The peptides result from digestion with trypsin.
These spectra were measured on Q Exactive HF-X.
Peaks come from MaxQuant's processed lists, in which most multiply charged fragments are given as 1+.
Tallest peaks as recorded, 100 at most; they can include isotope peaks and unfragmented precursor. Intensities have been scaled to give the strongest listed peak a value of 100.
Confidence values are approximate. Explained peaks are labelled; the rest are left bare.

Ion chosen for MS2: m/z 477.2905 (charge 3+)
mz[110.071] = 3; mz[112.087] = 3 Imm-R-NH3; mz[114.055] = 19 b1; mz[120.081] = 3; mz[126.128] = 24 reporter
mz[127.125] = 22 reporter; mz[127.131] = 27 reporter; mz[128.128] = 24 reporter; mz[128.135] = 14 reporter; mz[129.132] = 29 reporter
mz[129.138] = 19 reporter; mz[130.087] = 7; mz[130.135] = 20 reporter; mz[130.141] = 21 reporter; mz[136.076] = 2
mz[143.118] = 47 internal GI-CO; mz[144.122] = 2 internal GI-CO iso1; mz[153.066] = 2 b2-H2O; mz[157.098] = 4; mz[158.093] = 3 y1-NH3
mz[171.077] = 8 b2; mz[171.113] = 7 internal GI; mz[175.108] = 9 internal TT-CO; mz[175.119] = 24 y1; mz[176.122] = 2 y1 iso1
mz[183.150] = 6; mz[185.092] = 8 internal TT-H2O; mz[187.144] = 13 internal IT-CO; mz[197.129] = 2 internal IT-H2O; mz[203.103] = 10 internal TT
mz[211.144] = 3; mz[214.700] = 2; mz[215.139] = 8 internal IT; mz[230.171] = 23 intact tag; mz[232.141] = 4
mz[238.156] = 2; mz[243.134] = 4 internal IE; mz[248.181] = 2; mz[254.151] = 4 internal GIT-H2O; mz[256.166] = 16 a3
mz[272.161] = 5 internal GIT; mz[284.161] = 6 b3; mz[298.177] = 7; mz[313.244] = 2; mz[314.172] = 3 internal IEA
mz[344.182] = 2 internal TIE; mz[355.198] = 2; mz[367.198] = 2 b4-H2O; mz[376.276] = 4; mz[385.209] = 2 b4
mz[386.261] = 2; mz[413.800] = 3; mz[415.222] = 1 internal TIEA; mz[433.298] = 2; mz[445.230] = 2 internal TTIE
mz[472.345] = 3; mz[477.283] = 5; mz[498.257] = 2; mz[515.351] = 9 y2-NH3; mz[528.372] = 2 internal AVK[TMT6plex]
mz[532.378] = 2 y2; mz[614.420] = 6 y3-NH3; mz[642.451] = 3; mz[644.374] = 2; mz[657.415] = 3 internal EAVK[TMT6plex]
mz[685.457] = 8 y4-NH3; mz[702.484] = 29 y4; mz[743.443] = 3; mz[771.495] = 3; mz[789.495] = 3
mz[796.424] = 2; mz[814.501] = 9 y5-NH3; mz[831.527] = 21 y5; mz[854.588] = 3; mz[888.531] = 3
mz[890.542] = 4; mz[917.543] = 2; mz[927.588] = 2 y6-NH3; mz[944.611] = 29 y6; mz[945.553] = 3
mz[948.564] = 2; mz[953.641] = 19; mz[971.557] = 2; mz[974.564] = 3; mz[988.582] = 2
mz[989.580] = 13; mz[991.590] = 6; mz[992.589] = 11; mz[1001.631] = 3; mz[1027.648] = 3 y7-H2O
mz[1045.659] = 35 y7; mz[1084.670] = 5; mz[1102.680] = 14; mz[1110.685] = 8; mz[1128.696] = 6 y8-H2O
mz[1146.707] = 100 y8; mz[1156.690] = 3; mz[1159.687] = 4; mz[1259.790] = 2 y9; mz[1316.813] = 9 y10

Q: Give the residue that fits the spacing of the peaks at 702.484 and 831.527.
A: The spacing comes out at 129.043. That corresponds to glutamate (E), residue mass 129.043.

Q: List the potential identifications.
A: [Acetyl]-AGITTIEAVK[TMT6plex]R
P(correct): 0.99

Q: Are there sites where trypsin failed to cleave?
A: 1 missed, following K10.

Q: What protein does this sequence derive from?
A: Isoform 2 of Tropomyosin alpha-3 chain (TPM3, P06753-2), residues 2 to 12 (other genes whose proteins hold it: 1).

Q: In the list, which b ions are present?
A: b1, b2, b3 and b4.

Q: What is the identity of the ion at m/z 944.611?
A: The signal at m/z 944.611 corresponds to y6, namely the last 6 residues (IEAVKR), charge 1+.